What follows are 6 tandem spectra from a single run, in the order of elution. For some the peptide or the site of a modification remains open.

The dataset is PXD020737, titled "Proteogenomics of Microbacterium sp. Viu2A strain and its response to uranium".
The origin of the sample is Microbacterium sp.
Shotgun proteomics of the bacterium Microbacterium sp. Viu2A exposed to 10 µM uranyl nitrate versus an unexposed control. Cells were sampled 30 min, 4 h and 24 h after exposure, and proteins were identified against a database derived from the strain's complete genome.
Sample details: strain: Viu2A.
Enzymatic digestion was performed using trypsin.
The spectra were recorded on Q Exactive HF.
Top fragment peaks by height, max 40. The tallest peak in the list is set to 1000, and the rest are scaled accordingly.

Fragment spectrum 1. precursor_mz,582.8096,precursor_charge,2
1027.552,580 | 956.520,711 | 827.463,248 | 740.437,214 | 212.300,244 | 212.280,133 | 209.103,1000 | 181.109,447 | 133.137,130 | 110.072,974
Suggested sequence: HAESPNLAAVR
Certainty: 90%
Other possibilities: none in contention
Modifications: none | Calculated monoisotopic mass: 1163.6047 Da | Precursor error: -0.1 ppm | Cleavages seen: 4 of 10 | Measured neutral mass: 1163.605 Da | Residues whose order the peaks leave open: P5-R11
What each peak is:
1027.552,580 "y10" | 956.520,711 "y9" | 827.463,248 "y8" | 740.437,214 "y7" | 212.300,244 "n/a" | 212.280,133 "n/a" | 209.103,1000 "b2" | 181.109,447 "a2" | 133.137,130 "n/a" | 110.072,974 "immonium H"

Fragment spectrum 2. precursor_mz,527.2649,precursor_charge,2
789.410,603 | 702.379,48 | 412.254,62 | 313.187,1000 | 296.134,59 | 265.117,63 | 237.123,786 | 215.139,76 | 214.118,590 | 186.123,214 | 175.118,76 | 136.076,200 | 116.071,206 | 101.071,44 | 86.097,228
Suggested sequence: TYSAEDVIR
Certainty: 90%
Other possibilities: none in contention
Modifications: none | Calculated monoisotopic mass: 1052.5138 Da | Precursor error: +1.3 ppm | Cleavages seen: 3 of 8 | Measured neutral mass: 1052.515 Da | Residues whose order the peaks leave open: T1-Y2, A4-I8
What each peak is:
789.410,603 "y7" | 702.379,48 "y6" | 412.254,62 "n/a" | 313.187,1000 "n/a" | 296.134,59 "n/a" | 265.117,63 "b2" | 237.123,786 "a2" | 215.139,76 "n/a" | 214.118,590 "n/a" | 186.123,214 "n/a" | 175.118,76 "y1" | 136.076,200 "immonium Y" | 116.071,206 "n/a" | 101.071,44 "n/a" | 86.097,228 "immonium L/I"

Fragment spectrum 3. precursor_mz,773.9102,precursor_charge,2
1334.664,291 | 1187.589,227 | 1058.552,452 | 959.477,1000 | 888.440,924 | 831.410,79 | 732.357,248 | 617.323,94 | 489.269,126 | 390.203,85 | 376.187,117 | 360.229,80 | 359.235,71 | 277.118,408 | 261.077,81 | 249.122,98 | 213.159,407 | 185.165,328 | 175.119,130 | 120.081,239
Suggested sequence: VLFEVAGVDEELAR
Certainty: 99%
Other possibilities: none in contention
Modifications: none | Calculated monoisotopic mass: 1545.8039 Da | Precursor error: +1.3 ppm | Cleavages seen: 10 of 13 | Measured neutral mass: 1545.806 Da | Residues whose order the peaks leave open: V1-L2, L12-A13
What each peak is:
1334.664,291 "y12" | 1187.589,227 "y11" | 1058.552,452 "y10" | 959.477,1000 "y9" | 888.440,924 "y8" | 831.410,79 "y7" | 732.357,248 "y6" | 617.323,94 "y5" | 489.269,126 "b4" | 390.203,85 "LFE internal" | 376.187,117 "FEV internal" | 360.229,80 "b3" | 359.235,71 "y3" | 277.118,408 "FE internal" | 261.077,81 "n/a" | 249.122,98 "FE-CO internal" | 213.159,407 "b2" | 185.165,328 "a2" | 175.119,130 "y1" | 120.081,239 "immonium F"

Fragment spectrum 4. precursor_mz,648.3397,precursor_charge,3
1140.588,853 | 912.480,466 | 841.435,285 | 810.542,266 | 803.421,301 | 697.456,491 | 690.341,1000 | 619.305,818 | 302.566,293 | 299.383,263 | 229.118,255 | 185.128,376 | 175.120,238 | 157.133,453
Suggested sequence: VLDRLDEALDLADETVR
Certainty: 90%
Other possibilities: none in contention
Modifications: none | Calculated monoisotopic mass: 1942.0007 Da | Precursor error: -1.8 ppm | Cleavages seen: 6 of 16 | Measured neutral mass: 1941.997 Da | Residues whose order the peaks leave open: V1-E7, L9-D10, D13-V16
What each peak is:
1140.588,853 "b10" | 912.480,466 "b8" | 841.435,285 "b7" | 810.542,266 "n/a" | 803.421,301 "y7" | 697.456,491 "n/a" | 690.341,1000 "y6" | 619.305,818 "y5" | 302.566,293 "n/a" | 299.383,263 "n/a" | 229.118,255 "LD internal" | 185.128,376 "AL internal" | 175.120,238 "y1" | 157.133,453 "AL-CO internal"

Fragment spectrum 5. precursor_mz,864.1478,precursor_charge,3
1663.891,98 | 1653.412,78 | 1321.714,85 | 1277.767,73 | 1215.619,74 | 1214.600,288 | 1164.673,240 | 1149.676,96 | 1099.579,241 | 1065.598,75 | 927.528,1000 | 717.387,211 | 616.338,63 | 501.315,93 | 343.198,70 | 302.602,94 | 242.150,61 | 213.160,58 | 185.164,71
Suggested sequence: GAITPGLRADLVLVDGDPLTDIAAAR
Certainty: 90%
Other possibilities: none in contention
Modifications: none | Calculated monoisotopic mass: 2589.4126 Da | Precursor error: +3.5 ppm | Cleavages seen: 11 of 25 | Measured neutral mass: 2589.422 Da | Residues whose order the peaks leave open: G1-I3, P5-L11, G16-D17, P18-L19, I22-R26
What each peak is:
1663.891,98 "b17" | 1653.412,78 "n/a" | 1321.714,85 "n/a" | 1277.767,73 "b13" | 1215.619,74 "n/a" | 1214.600,288 "y12" | 1164.673,240 "b12" | 1149.676,96 "n/a" | 1099.579,241 "y11" | 1065.598,75 "b11" | 927.528,1000 "y9" | 717.387,211 "y7" | 616.338,63 "y6" | 501.315,93 "y5" | 343.198,70 "b4" | 302.602,94 "n/a" | 242.150,61 "b3" | 213.160,58 "LV internal" | 185.164,71 "LV-CO internal"

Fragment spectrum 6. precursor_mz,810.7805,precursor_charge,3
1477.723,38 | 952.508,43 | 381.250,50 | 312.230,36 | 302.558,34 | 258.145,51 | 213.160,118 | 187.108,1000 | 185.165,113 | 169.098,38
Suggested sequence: LVVSVNDAEAKELHDVLAAVVAPA
Certainty: 60%
Other possibilities: other, 40%
Measured neutral mass: 2429.320 Da
What each peak is:
1477.723,38 "n/a" | 952.508,43 "b18++" | 381.250,50 "b4-H2O" | 312.230,36 "b3" | 302.558,34 "n/a" | 258.145,51 "y3" | 213.160,118 "b2" | 187.108,1000 "y2" | 185.165,113 "a2" | 169.098,38 "y2-H2O"